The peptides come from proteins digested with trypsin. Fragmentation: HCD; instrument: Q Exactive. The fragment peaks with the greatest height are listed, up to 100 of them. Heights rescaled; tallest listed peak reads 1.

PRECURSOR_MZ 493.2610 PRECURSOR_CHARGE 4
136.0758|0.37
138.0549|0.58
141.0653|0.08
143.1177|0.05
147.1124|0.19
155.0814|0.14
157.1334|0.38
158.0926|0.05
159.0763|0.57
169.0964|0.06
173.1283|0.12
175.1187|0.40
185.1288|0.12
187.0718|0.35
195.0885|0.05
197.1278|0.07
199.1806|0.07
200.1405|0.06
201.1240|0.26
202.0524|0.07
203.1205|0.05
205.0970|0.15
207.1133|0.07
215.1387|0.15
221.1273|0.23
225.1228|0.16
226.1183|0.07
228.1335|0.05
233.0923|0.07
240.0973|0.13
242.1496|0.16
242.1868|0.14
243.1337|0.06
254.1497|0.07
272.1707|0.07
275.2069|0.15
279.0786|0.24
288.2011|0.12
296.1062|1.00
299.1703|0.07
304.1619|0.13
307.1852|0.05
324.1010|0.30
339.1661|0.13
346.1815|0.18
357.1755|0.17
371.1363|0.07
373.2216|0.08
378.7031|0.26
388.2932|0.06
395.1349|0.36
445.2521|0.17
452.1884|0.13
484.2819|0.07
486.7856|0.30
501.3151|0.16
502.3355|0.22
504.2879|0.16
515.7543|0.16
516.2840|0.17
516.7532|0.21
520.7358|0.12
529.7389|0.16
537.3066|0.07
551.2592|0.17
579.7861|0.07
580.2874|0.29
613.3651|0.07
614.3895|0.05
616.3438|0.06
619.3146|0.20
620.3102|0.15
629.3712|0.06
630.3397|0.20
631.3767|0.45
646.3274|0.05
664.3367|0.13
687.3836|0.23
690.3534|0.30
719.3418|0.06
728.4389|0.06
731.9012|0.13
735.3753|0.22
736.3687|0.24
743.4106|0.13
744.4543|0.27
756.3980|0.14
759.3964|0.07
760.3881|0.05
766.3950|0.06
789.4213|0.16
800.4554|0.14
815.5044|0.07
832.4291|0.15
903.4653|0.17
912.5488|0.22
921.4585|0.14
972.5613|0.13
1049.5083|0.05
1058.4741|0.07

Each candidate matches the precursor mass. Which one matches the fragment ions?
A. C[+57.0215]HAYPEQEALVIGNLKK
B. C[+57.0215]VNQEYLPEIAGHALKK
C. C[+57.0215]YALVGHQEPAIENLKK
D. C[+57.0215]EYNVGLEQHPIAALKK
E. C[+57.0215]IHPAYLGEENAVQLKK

C - C[+57.0215]YALVGHQEPAIENLKK.

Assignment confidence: 99%
Fragment assignments: 136.0758: Imm-Y | 147.1124: y1 | 275.2069: y2 | 296.1062: a2 | 307.1852: y5-H2O²⁺ | 324.1010: b2 | 339.1661: internal-IEN-H2O | 357.1755: internal-IEN | 388.2932: y3 | 395.1349: b3 | 452.1884: internal-GHQE | 502.3355: y4 | 520.7358: b9-H2O²⁺ | 529.7389: b9²⁺ | 613.3651: y5-H2O | 631.3767: y5 | 731.9012: y13²⁺ | 744.4543: y6 | 815.5044: y7 | 903.4653: b16-H2O²⁺ | 912.5488: y8 | 1058.4741: b9
Probably mixed in: AM[+15.9949]GETPFNLKTPR [z=3] - 175.1187: y1 | 272.1707: y2 | 373.2216: y3 | 501.3151: y4 | 728.4389: y6 | 972.5613: y8